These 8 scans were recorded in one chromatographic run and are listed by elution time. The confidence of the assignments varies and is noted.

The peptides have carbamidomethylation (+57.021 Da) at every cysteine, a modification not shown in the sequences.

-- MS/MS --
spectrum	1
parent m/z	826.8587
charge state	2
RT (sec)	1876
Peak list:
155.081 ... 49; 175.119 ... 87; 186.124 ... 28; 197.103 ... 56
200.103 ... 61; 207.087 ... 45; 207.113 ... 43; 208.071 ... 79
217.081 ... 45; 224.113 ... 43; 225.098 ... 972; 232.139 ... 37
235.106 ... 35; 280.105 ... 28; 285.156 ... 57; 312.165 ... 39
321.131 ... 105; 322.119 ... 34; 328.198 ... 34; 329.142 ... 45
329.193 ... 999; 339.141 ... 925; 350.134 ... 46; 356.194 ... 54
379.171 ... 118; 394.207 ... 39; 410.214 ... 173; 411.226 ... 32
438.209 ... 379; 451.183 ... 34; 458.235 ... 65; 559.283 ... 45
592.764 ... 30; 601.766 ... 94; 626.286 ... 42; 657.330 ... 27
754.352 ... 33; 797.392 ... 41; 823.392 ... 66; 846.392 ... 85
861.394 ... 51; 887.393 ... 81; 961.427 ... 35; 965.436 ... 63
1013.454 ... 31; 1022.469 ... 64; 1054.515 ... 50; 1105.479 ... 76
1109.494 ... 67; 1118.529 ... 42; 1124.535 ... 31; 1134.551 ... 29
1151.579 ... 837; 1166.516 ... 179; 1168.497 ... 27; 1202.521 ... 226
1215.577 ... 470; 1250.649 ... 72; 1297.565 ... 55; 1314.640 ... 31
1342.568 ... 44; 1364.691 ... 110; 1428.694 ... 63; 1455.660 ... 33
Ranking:
1) FSDTPGSDGTETPEGR, more likely than not
2) FSDTPGSDGTETEPGR, less likely
Measured neutral mass: 1651.703 Da
Ions assigned for the first candidate:
- 175.119: y1 +R
- 232.139: y2 +G
- 458.235: y4 +PE
- 559.283: y5 +T
- 846.392: y8 +GTE
- 961.427: y9 +D
- 1105.479: y11 +GS
- 1202.521: y12 +P
- 601.766: y12^2+
- 235.106: b2 +FS
- 350.134: b3 +D
- 451.183: b4 +T
- 592.764: y12-18^2+
- 207.113: a2

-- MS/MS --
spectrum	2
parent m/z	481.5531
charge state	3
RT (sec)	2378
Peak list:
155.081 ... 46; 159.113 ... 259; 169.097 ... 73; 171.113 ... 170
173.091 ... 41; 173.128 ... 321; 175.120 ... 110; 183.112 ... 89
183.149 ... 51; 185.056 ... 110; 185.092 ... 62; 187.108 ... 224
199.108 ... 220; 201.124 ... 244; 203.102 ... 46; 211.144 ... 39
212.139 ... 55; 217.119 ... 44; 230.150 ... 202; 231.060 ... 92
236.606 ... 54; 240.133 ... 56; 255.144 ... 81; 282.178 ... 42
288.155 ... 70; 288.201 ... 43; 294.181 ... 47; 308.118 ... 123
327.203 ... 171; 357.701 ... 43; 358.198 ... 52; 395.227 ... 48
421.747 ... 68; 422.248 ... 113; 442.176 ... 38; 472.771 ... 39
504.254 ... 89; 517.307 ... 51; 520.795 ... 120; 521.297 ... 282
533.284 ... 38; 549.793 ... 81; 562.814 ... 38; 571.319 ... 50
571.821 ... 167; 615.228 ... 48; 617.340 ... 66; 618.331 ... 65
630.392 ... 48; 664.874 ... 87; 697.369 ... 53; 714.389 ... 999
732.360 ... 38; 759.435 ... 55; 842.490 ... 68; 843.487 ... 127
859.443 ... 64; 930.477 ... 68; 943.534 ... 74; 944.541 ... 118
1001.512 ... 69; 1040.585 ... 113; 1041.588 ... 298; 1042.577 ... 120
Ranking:
1) [Gln->pyro-Glu]-QGHGHDASQFTFK, highly likely
Mods: cyclisation to pyroglutamate on the N-terminus
Calculated monoisotopic mass: 1441.6375 Da
Explained intensity: 4%
Taxon: Cupriavidus metallidurans
Measured neutral mass: 1441.637 Da
Ions assigned:
- 294.181: y2 +FK
- 395.227: y3 +T
- 615.228: b6
- 308.118: b6^2+
- 442.176: b9-18^2+
Likely also present: ISVTPTKPLSNQR (3+, m/z 480.94): y1 175.120, b2 201.124, y4 504.254, y5 617.340, y6 714.389, y7 842.490, y8 943.534, y9 1040.585

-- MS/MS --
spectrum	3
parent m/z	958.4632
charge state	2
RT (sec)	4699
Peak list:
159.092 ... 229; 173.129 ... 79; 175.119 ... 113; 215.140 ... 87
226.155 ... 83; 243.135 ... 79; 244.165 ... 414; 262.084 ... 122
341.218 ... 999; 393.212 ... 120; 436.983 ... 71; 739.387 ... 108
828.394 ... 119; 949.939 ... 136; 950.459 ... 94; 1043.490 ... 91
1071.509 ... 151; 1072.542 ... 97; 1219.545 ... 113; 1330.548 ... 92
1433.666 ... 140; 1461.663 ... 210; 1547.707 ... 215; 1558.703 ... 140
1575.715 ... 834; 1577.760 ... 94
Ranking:
1) ELWIEREDFNENPPK, highly likely
Mods: none
Calculated monoisotopic mass: 1914.9112 Da
Explained intensity: 76%
Taxon: Cupriavidus metallidurans
Measured neutral mass: 1914.912 Da
Ions assigned:
- 244.165: y2 +PK
- 341.218: y3 +P
- 243.135: b2 +EL
- 1071.509: b8
- 1461.663: b11 +FNE
- 1575.715: b12 +N
- 226.155: y2-18
- 828.394: y7-17
- 1558.703: b12-17
- 215.140: a2
- 1433.666: a11
- 1547.707: a12
- 949.939: parent-17^2+
- 159.092: imm W

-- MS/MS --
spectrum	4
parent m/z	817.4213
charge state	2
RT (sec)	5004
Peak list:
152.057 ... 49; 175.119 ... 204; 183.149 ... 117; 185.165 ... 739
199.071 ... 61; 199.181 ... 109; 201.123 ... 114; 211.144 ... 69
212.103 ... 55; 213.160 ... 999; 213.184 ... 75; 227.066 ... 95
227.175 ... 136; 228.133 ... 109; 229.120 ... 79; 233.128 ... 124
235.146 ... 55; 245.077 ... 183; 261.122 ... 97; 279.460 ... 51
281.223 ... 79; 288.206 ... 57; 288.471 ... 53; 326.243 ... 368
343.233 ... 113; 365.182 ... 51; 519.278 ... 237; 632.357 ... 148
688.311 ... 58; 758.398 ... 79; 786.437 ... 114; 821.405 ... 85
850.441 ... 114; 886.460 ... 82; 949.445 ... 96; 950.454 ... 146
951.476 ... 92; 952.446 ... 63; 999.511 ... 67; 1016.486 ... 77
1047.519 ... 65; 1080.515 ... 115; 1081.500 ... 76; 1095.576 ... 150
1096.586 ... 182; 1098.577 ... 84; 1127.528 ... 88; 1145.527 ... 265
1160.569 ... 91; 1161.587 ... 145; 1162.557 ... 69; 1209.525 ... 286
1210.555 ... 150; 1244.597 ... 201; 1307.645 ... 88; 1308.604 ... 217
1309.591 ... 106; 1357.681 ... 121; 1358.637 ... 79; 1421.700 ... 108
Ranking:
1) VLLVEDDAM[Oxidation]IGESVK, highly likely
Mods: oxidation on M9
Calculated monoisotopic mass: 1632.8280 Da
Explained intensity: 48%
Taxon: Cupriavidus metallidurans
Measured neutral mass: 1632.828 Da
Ions assigned:
- 519.278: y5
- 632.357: y6 +I
- 850.441: y8 +AM[Oxidation]
- 1209.525: y11 +EDD
- 1308.604: y12 +V
- 1421.700: y13 +L
- 213.160: b2 +VL
- 326.243: b3 +L
- 786.437: y8-64
- 1016.486: y10-64
- 1145.527: y11-64
- 1244.597: y12-64
- 1357.681: y13-64
- 185.165: a2

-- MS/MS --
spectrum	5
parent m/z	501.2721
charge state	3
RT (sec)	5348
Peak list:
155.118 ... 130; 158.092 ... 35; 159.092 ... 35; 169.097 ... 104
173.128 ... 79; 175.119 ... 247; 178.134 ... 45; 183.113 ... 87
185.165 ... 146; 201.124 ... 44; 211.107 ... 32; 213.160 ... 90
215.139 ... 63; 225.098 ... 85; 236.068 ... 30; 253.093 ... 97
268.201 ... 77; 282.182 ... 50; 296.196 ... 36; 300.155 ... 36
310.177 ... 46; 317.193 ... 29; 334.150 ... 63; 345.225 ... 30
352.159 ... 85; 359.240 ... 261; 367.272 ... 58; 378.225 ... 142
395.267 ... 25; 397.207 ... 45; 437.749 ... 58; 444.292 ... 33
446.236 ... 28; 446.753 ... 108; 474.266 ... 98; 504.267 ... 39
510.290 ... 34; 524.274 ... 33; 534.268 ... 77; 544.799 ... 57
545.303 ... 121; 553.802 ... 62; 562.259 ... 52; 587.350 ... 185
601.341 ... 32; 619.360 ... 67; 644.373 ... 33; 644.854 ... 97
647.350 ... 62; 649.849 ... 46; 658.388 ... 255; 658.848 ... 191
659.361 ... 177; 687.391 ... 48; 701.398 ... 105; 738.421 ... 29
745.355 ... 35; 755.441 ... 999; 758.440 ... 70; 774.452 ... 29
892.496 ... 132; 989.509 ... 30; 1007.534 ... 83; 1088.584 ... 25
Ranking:
1) LPAGDYQLVVEAAR, highly likely
Mods: none
Calculated monoisotopic mass: 1500.7936 Da
Explained intensity: 10%
Taxon: Cupriavidus metallidurans
Measured neutral mass: 1500.794 Da
Ions assigned:
- 175.119: y1 +R
- 317.193: y3 +AA
- 446.236: y4 +E
- 545.303: y5 +V
- 644.373: y6 +V
- 282.182: b3 +LPA
- 745.355: b7
- 158.092: y1-17

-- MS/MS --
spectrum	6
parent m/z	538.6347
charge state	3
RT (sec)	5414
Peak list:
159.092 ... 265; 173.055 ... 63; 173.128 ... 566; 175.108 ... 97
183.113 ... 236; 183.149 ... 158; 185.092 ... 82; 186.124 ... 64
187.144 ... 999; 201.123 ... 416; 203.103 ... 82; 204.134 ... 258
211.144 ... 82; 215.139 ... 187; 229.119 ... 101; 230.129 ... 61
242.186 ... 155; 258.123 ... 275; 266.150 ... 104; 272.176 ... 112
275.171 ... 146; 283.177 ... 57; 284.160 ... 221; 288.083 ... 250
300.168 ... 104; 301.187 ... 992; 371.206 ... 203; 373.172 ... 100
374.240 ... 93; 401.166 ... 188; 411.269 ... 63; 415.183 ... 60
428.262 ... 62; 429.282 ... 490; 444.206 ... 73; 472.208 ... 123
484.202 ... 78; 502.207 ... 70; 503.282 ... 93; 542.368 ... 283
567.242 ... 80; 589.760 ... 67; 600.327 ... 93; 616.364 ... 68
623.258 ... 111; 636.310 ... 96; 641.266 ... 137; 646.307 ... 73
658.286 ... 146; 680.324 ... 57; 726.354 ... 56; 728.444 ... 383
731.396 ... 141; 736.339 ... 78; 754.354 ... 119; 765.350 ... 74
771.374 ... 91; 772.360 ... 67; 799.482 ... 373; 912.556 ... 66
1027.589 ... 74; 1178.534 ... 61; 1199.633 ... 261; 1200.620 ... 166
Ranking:
1) VTTIGDDIAWIKPGK, almost certain
Mods: none
Calculated monoisotopic mass: 1612.8825 Da
Explained intensity: 75%
Taxon: Cupriavidus metallidurans
Measured neutral mass: 1612.882 Da
Ions assigned:
- 204.134: y2 +GK
- 301.187: y3 +P
- 429.282: y4 +K
- 542.368: y5 +I
- 728.444: y6 +W
- 799.482: y7 +A
- 912.556: y8 +I
- 1027.589: y9 +D
- 1199.633: y11 +GD
- 600.327: y11^2+
- 201.123: b2 +VT
- 186.124: y2-18
- 283.177: y3-18
- 411.269: y4-18
- 183.113: b2-18
- 284.160: b3-18
- 173.128: a2
- 173.055: internal GD
- 175.108: internal TT-28
- 185.092: internal TT-18
- 187.144: internal TI-28
- 203.103: internal TT
- 215.139: internal TI
- 229.119: internal DI
- 230.129: internal AW-28
- 242.186: internal IK
- 258.123: internal AW
- 272.176: internal WI-28
- 288.083: internal GDD
- 300.168: internal WI
- 371.206: internal IAW
- 401.166: internal IGDD
- 415.183: internal DDIA
- 428.262: internal WIK
- 159.092: imm W

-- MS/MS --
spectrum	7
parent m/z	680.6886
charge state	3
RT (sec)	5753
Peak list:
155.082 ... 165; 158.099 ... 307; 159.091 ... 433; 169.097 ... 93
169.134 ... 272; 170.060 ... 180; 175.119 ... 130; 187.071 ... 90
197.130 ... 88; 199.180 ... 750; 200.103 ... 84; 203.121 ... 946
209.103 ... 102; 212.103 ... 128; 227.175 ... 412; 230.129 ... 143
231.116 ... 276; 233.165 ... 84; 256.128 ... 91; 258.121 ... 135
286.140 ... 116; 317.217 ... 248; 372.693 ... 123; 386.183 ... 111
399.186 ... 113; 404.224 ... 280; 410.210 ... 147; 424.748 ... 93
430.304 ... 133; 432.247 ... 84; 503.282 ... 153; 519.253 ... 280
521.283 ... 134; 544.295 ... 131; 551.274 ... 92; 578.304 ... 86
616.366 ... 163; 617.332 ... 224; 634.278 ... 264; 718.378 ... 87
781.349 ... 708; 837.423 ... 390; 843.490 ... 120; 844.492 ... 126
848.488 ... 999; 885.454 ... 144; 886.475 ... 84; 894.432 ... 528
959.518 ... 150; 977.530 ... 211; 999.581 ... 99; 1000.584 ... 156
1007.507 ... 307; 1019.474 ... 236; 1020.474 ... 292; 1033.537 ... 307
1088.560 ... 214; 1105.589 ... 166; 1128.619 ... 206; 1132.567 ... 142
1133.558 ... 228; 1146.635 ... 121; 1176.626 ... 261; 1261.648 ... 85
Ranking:
1) HALAQGTTGPVLIFDDATGR, almost certain
Mods: none
Calculated monoisotopic mass: 2039.0436 Da
Explained intensity: 29%
Taxon: Cupriavidus metallidurans
Measured neutral mass: 2039.044 Da
Ions assigned:
- 175.119: y1 +R
- 404.224: y4 +ATG
- 519.253: y5 +D
- 634.278: y6 +D
- 781.349: y7 +F
- 894.432: y8 +I
- 1007.507: y9 +L
- 209.103: b2 +HA
- 521.283: b5 +LAQ
- 578.304: b6 +G
- 837.423: b9 +TTG
- 1033.537: b11 +PV
- 1146.635: b12 +L
- 410.210: b9-18^2+
- 1128.619: b12-18
- 256.128: internal TGP

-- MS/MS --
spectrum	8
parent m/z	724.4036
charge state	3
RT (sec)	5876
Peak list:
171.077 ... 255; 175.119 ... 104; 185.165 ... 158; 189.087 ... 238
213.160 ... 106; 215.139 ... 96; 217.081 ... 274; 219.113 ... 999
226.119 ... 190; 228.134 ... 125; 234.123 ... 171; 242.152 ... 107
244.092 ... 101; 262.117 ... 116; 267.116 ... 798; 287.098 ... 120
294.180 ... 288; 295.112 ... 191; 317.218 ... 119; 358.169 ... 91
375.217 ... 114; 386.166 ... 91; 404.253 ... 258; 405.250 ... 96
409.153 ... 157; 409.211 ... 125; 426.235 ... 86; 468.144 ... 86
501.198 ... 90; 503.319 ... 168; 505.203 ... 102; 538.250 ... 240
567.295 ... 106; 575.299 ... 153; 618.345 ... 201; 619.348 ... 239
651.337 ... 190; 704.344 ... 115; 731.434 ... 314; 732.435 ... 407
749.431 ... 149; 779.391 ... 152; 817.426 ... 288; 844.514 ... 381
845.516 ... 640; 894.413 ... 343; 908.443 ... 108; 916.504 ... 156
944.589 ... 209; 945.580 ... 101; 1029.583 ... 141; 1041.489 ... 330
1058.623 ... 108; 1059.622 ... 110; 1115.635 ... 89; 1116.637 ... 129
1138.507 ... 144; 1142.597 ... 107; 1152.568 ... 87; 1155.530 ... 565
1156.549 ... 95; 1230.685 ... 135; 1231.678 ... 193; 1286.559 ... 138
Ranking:
1) SKVQLQTTQGAIVIELDAEK, highly likely
Mods: none
Calculated monoisotopic mass: 2170.1845 Da
Explained intensity: 11%
Taxon: Cupriavidus metallidurans
Measured neutral mass: 2170.189 Da
Ions assigned:
- 575.299: y5
- 704.344: y6 +E
- 817.426: y7 +I
- 409.211: y7^2+
- 916.504: y8 +V
- 1029.583: y9 +I
- 1142.597: b11
- 426.235: b4-17
- 619.348: b12-18^2+
Likely also present: YMNFDQIEDFK (2+, m/z 725.32): y2 294.180, b2 295.112, b3 409.153, y4 538.250, y6 779.391, y7 894.413, y8 1041.489, y9 1155.530, y10 1286.559

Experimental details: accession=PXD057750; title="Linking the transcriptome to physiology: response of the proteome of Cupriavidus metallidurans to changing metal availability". The sample comes from Cupriavidus metallidurans CH34. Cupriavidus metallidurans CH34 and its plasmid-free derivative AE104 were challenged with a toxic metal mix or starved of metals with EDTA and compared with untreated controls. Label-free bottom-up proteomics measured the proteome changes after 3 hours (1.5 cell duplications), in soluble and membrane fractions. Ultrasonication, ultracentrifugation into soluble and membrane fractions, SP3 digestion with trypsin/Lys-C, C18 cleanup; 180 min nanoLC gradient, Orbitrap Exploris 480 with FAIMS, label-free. Conditions of this sample: medium: Tris-buffered mineral salt medium with sodium gluconate. Protease used: trypsin. The instrument was Orbitrap Exploris 480, and the fragmentation method was HCD.